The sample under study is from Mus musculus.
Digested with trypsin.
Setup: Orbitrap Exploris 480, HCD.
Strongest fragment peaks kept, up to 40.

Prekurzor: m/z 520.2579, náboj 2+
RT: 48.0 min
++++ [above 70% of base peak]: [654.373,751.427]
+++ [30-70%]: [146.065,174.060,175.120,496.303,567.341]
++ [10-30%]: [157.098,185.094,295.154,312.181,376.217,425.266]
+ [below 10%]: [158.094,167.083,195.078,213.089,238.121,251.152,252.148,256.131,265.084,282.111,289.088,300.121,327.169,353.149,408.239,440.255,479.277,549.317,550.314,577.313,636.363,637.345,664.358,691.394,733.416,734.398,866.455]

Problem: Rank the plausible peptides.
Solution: (+42.01)-MDPSAALHR (prob. 0.99)

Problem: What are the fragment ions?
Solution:
146.065 a1
157.098 internal-PS-CO
158.094 y1-NH3
167.083 internal-PS-H2O
174.060 b1
175.120 y1
185.094 internal-PS
213.089 internal-DP
238.121 internal-PSA-H2O
251.152 internal-LH
256.131 internal-PSA
282.111 internal-DPS-H2O
289.088 b2
295.154 y2-NH3
300.121 internal-DPS
312.181 y2
327.169 internal-PSAA
376.217 y7 2+
408.239 y3-NH3
425.266 y3
440.255 internal-PSAAL
479.277 y4-NH3
496.303 y4
550.314 y5-NH3
567.341 y5
577.313 internal-PSAALH
636.363 y6-H2O
637.345 y6-NH3
654.373 y6
733.416 y7-H2O
734.398 y7-NH3
751.427 y7
866.455 y8

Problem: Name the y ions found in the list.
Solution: y1, y2, y3, y4, y5, y6, y7 and y8.

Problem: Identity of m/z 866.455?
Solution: You are looking at y8 at m/z 866.455, which corresponds to the last 8 residues (DPSAALHR), charge 1+.

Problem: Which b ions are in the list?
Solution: b1 and b2.